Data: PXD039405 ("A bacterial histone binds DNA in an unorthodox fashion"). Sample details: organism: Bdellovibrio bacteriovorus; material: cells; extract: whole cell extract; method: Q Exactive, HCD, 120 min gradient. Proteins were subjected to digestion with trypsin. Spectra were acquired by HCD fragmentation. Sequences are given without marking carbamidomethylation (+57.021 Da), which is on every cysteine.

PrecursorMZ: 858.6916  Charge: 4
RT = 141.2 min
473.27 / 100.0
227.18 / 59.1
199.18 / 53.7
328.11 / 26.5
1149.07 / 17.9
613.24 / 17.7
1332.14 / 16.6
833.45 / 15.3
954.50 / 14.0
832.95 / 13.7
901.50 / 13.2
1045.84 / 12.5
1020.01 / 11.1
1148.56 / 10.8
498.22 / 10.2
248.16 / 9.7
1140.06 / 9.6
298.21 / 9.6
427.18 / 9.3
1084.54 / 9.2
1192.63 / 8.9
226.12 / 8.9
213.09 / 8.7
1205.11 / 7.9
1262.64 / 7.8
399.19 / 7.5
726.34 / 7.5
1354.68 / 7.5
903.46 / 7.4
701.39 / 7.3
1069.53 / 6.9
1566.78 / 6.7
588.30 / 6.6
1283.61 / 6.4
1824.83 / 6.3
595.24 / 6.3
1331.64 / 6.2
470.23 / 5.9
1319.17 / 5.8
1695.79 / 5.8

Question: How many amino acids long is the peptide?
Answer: A total of 31 residues.

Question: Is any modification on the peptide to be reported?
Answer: None.

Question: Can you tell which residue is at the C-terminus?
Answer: Lysine, symbol K.

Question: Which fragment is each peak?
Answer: 248.16 y2 +TK, 473.27 y4 +PQ, 588.30 y5 +D, 701.39 y6 +L, 901.50 y8 +SL, 832.95 y14^2+, 954.50 y17^2+ +GAD, 1020.01 y18^2+ +M, 1084.54 y19^2+ +E, 1148.56 y20^2+ +Q, 1205.11 y21^2+ +I, 1319.17 y23^2+ +DL, 1354.68 y24^2+ +A, 903.46 y24^3+, 227.18 b2 +LL, 298.21 b3 +A, 1140.06 y20-17^2+, 199.18 a2, 213.09 int PD, 226.12 int PQ, 328.11 int PDD, 427.18 int PDDV, 498.22 int PDDVA, 613.24 int PDDVAD, 833.45 y14^2+ isotope

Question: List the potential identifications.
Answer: LLAPDDVADLIQEMGADHREDILSLLDPQTK
How sure: 99%

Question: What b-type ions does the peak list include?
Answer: b2 and b3.

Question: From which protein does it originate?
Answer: Magnesium transporter MgtE (mgtE, Q6MK67, Bdellovibrio bacteriovorus), residues 75 to 105.

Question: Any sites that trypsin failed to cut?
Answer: The chain stayed uncut after R19, which makes 1.

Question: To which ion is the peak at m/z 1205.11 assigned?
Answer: m/z 1205.11 = y21^2+; the last 21 residues (IQEMGADHREDILSLLDPQTK), charge 2+.